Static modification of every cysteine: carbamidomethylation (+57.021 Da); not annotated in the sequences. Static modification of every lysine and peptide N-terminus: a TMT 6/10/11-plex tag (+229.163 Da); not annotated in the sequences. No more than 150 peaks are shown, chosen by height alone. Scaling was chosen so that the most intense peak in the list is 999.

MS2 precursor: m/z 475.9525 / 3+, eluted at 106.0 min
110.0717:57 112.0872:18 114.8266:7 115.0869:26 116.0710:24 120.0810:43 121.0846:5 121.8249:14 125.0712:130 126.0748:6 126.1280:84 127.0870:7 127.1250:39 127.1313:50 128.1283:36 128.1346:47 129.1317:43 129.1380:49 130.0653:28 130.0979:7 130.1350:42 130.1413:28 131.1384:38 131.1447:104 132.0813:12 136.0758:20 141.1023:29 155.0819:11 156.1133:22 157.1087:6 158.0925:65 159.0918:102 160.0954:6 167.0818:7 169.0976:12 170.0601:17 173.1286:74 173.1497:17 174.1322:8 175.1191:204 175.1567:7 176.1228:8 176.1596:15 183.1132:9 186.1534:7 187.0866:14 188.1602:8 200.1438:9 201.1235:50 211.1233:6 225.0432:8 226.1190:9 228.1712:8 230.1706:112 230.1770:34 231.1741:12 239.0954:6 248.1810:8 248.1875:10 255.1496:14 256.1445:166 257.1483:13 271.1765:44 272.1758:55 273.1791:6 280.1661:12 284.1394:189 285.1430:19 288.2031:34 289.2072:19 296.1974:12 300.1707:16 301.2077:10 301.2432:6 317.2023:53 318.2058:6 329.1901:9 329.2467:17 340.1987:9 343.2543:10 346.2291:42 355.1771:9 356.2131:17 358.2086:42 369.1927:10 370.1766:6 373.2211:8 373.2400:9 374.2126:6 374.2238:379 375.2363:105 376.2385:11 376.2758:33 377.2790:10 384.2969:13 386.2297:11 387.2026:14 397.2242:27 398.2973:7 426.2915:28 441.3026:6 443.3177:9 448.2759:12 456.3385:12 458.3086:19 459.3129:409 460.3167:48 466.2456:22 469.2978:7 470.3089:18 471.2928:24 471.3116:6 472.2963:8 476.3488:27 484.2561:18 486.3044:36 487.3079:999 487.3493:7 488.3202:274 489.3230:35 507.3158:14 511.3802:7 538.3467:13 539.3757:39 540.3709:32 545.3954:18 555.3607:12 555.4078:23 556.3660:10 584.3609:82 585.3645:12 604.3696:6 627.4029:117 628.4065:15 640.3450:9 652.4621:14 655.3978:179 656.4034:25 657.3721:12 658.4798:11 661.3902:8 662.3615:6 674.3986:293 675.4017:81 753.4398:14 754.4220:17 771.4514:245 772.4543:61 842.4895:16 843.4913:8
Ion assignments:
m/z 175.1191: y1
m/z 288.2031: y2
m/z 375.2363: y3
m/z 488.3202: y4
m/z 674.3986: y5
m/z 771.4514: y6
m/z 386.2297: y6^2+
m/z 842.4895: y7
m/z 317.2023: b1
m/z 374.2238: b2
m/z 487.3079: b3
m/z 584.3609: b4
m/z 655.3978: b5
m/z 157.1087: y1-H2O
m/z 158.0925: y1-NH3
m/z 271.1765: y2-NH3
m/z 358.2086: y3-NH3
m/z 470.3089: y4-H2O
m/z 471.2928: y4-NH3
m/z 657.3721: y5-NH3
m/z 329.1901: y5-NH3^2+
m/z 753.4398: y6-H2O
m/z 754.4220: y6-NH3
m/z 356.2131: b2-H2O
m/z 469.2978: b3-H2O
m/z 346.2291: a2
m/z 459.3129: a3
m/z 556.3660: a4
m/z 627.4029: a5
m/z 141.1023: internal-PA-CO
m/z 169.0976: internal-PA
m/z 173.1286: internal-IS-CO
m/z 183.1132: internal-IS-H2O
m/z 201.1235: internal-IS
m/z 256.1445: internal-PW-CO
m/z 272.1758: internal-WI-CO
m/z 284.1394: internal-PW
m/z 300.1707: internal-WI
m/z 355.1771: internal-APW
m/z 369.1927: internal-WIS-H2O
m/z 387.2026: internal-WIS
m/z 397.2242: internal-PWI
m/z 484.2561: internal-PWIS
m/z 112.0872: imm. R-NH3
m/z 159.0918: imm. W
m/z 230.1706: whole tag
m/z 126.1280: reporter
m/z 127.1250: reporter
m/z 127.1313: reporter
m/z 128.1283: reporter
m/z 128.1346: reporter
m/z 129.1317: reporter
m/z 129.1380: reporter
m/z 130.1350: reporter
m/z 130.1413: reporter
m/z 131.1384: reporter
m/z 131.1447: reporter
m/z 160.0954: imm. W M+1
m/z 174.1322: internal-IS-CO M+1
m/z 176.1228: y1 M+1
m/z 231.1741: whole tag M+1
m/z 257.1483: internal-PW-CO M+1
m/z 273.1791: internal-WI-CO M+1
m/z 285.1430: internal-PW M+1
m/z 318.2058: b1 M+1
m/z 376.2385: y3 M+1
m/z 460.3167: a3 M+1
m/z 471.3116: y4-H2O M+1
m/z 472.2963: y4-NH3 M+1
m/z 489.3230: y4 M+1
m/z 585.3645: b4 M+1
m/z 628.4065: a5 M+1
m/z 656.4034: b5 M+1
m/z 675.4017: y5 M+1
m/z 772.4543: y6 M+1
m/z 843.4913: y7 M+1
Interpretation: SGLPAPWISLR - near certain, 99%
Modifications: only the fixed ones
Calculated mass: 1424.8343 Da
Bond coverage: 10 of 10
Organism: Homo sapiens
Precursor neutral mass: 1424.836 Da
Order not shown by the fragments: none

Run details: Derived from Homo sapiens. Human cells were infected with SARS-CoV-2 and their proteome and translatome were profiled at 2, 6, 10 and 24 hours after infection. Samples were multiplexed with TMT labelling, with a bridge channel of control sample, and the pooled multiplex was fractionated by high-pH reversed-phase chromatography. Sample conditions: run type: fraction series; material: cells; fraction: 8. Proteolysis: trypsin. Peptides were fragmented with HCD and the spectra were recorded on Q Exactive HF.